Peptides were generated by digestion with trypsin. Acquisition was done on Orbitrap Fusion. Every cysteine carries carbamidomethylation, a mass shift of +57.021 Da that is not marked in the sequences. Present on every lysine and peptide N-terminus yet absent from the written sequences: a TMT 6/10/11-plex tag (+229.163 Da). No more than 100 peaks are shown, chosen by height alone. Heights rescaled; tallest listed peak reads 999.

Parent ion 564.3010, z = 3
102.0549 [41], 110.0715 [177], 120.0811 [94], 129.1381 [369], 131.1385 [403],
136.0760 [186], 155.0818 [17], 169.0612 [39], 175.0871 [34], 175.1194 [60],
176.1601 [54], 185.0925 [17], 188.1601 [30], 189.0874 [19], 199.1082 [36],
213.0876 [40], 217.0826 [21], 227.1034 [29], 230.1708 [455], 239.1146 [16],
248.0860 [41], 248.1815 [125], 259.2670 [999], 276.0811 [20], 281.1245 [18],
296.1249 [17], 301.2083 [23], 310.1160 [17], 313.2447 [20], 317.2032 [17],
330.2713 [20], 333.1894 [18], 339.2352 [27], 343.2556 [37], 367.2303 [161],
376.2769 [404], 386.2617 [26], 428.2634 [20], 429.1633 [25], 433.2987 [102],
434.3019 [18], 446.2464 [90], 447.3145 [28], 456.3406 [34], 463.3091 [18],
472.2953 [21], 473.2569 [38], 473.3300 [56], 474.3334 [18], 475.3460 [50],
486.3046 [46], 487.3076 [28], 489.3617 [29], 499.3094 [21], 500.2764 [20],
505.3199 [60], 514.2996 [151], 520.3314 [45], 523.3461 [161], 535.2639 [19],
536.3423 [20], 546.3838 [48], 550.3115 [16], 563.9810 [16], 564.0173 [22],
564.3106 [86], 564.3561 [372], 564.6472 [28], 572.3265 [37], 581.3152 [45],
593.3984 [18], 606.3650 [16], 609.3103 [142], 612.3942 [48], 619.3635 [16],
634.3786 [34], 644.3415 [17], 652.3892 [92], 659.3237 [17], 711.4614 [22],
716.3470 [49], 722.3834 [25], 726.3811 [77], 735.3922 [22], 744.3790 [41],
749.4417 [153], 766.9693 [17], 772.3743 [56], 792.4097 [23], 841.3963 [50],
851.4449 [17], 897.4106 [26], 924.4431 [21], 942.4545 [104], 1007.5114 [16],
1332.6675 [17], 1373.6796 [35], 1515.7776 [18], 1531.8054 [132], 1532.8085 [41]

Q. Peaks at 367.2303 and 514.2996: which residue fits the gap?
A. Taking the difference yields 147.0693, in agreement with phenylalanine (F), residue mass 147.0684.

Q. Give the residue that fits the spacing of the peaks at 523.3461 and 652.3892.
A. The step is 129.0431; glutamate (E) has residue mass 129.0426 and matches it.

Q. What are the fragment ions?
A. {"230.1708": "whole tag", "376.2769": "y1", "131.1385": "tag reporter", "129.1381": "tag reporter", "110.0715": "immonium H", "523.3461": "y2", "367.2303": "b1", "749.4417": "y4", "514.2996": "b2", "942.4545": "b6", "120.0811": "immonium F", "652.3892": "y3", "726.3811": "b4", "486.3046": "a2", "102.0549": "immonium E", "634.3786": "y3-H2O", "487.3076": "a2+i", "339.2352": "a1", "429.1633": "int PDTD", "924.4431": "b6-H2O"}

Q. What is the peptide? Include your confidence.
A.
1. HFPDTDPEFK - 0.99

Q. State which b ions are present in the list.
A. b1, b2, b4 and b6.

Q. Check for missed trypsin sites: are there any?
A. No missed cleavages.

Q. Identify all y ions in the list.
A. y1, y2, y3 and y4.

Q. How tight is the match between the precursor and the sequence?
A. The theoretical m/z is 564.2995, which gives an error of +2.6 ppm.